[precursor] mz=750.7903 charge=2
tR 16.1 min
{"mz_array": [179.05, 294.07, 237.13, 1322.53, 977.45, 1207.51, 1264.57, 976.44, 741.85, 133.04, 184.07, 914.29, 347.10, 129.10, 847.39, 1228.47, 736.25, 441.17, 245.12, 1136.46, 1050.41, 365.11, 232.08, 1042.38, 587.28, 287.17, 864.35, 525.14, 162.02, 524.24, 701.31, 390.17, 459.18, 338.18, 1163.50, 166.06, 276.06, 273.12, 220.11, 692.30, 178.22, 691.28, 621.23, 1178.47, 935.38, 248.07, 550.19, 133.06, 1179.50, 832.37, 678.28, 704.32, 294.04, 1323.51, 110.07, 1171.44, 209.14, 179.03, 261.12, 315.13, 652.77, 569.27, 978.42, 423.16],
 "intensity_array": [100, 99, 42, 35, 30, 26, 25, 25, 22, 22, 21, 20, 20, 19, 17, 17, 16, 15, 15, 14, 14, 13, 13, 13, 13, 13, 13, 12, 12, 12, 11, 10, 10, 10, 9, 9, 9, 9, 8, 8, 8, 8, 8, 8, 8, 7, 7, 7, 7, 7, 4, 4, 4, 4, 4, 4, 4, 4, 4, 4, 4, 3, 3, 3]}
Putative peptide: GSGAGEKPYEC(+57.02)ADC(+57.02) [almost certain, 99%]
PTMs: carbamidomethylation on C11 and carbamidomethylation on C14 | Matched intensity: 66% | Backbone bonds with an ion: 9 of 13 | Measured neutral mass: 1499.566 Da | Cleavage: one end was not made by the enzyme
Fragment ions:
imm(C(cam)): 133.04
y1: 179.05
b3-H2O: 184.07
internal-C(+57.02)A: 232.08
a4: 245.12
internal-PY: 261.12
b4: 273.12
y2-H2O: 276.06
y2: 294.07
internal-GAGE: 315.13
y3-H2O: 347.10
y3: 365.11
internal-PYE: 390.17
b6-H2O: 441.17
b6: 459.18
y4: 525.14
internal-PYEC(+57.02): 550.19
b7-H2O: 569.27
b7: 587.28
internal-PYEC(+57.02)A: 621.23
b13-H2O^2+: 652.77
internal-PYEC(+57.02)AD: 736.25
b9: 847.39
y7: 914.29
b10: 976.44
b10 iso1: 977.45
b11: 1136.46
y9: 1171.44
a12: 1179.50
b12: 1207.51
y10: 1228.47
b13: 1322.53
b13 iso1: 1323.51

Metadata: The sample: run type: standard; material: synthetic tryptic peptide pool. Instrument: Orbitrap Fusion ETD; fragmentation: HCD. Material: synthetic peptides.